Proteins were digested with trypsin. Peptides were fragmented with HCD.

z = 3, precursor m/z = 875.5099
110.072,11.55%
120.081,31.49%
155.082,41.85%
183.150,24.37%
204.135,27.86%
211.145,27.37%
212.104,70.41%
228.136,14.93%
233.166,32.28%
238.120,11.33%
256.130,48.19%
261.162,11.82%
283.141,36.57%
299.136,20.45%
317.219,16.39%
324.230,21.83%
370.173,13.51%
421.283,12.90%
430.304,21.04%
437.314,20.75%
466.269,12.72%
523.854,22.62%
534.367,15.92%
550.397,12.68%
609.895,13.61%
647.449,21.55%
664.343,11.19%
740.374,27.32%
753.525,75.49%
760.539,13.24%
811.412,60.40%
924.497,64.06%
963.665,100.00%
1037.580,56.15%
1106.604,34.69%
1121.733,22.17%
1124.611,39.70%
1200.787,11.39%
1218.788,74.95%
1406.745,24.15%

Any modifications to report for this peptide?
Negative.

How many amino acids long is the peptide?
25 residues long.

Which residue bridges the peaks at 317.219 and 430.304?
Gap 113.085: leucine or isoleucine (L/I), residue mass 113.084.

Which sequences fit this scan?
1. FINDLHALISPNAPGTPLPLILLGK (confidence 0.99)

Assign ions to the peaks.
imm(H): 110.072
imm(F): 120.081
internal PG: 155.082
internal PL-CO: 183.150
y2: 204.135
internal PL: 211.145
internal PN: 212.104
internal IN: 228.136
a2: 233.166
internal PGT-H2O: 238.120
internal PGT: 256.130
b2: 261.162
internal PNA: 283.141
internal SPN: 299.136
y3: 317.219
internal LPL: 324.230
internal SPNA: 370.173
internal PLPL: 421.283
y4: 430.304
internal LPLI: 437.314
internal PGTPL: 466.269
y10-H2O(2+): 523.854
internal PLPLI: 534.367
internal PLILL: 550.397
y12(2+): 609.895
internal PLPLIL: 647.449
b6: 740.374
y7: 753.525
b7: 811.412
b8: 924.497
y9: 963.665
b9: 1037.580
b10-H2O: 1106.604
y11: 1121.733
b10: 1124.611
y12: 1218.788
b13: 1406.745

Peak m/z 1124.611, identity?
The peak at m/z 1124.611 comes from b10, that is, the first 10 residues (FINDLHALIS), charge 1+.